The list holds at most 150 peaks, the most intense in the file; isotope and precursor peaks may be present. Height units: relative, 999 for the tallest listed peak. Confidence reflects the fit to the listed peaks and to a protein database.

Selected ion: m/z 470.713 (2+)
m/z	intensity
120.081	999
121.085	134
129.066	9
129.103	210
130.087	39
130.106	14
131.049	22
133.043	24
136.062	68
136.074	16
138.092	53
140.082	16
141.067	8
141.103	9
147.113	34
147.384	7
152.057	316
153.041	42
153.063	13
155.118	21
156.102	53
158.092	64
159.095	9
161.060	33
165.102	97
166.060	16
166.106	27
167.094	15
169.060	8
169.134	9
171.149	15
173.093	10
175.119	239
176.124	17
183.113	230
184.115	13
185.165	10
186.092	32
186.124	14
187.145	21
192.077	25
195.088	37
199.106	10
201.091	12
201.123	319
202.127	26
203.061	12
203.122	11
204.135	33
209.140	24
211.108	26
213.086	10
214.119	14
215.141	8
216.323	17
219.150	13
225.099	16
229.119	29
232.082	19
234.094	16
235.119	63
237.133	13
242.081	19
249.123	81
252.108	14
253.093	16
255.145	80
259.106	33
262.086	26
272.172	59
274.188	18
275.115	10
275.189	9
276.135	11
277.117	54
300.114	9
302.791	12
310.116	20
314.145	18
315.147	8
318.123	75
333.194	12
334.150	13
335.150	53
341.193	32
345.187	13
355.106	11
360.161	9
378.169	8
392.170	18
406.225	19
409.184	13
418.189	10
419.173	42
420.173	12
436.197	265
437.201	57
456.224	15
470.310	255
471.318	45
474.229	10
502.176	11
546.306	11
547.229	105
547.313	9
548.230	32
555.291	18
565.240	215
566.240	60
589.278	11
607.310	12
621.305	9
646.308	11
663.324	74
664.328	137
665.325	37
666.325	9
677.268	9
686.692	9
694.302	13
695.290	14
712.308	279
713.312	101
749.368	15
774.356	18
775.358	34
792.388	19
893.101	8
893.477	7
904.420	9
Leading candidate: EVFETC[+57.0215]R (near certain)
PTMs: carbamidomethylation on C6; Formula: C39H61N11O14S; Matched intensity: 52%; Cleavages seen: 5 of 6; Source protein: Phosphoenolpyruvate carboxylase (ppc, B4F183); Observed mass: 939.411 Da
Assigned peaks: y1 = 175.119, y2 = 335.150, y3 = 436.197, y4 = 565.240, y5 = 712.308, b2 = 229.119, y1-NH3 = 158.092, y2-NH3 = 318.123, y3-H2O = 418.189, y3-NH3 = 419.173, y4-H2O = 547.229, y5-H2O = 694.302, b2-H2O = 211.108, a2 = 201.123, int FE-CO = 249.123, int FE-H2O = 259.106, int TC[+57.0215] = 262.086, int FE = 277.117, int FET = 378.169, immonium F = 120.081, immonium C(cam) = 133.043, immonium F isotope = 121.085, y1-NH3 isotope = 159.095, y1 isotope = 176.124, a2 isotope = 202.127, y3-NH3 isotope = 420.173, y3 isotope = 437.201, y4-H2O isotope = 548.230, y4 isotope = 566.240, y5 isotope = 713.312

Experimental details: The study covers Candida albicans and Proteus mirabilis HI4320. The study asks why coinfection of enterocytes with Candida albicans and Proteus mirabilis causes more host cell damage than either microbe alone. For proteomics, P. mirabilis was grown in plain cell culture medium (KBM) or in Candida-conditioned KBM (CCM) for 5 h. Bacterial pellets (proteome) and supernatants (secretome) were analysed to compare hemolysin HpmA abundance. The sample: strain: HI4320; medium: KBM cell culture medium; treatment: none (unconditioned medium); time: 5 h. The proteins underwent trypsin digestion. Data acquired on Q Exactive HF.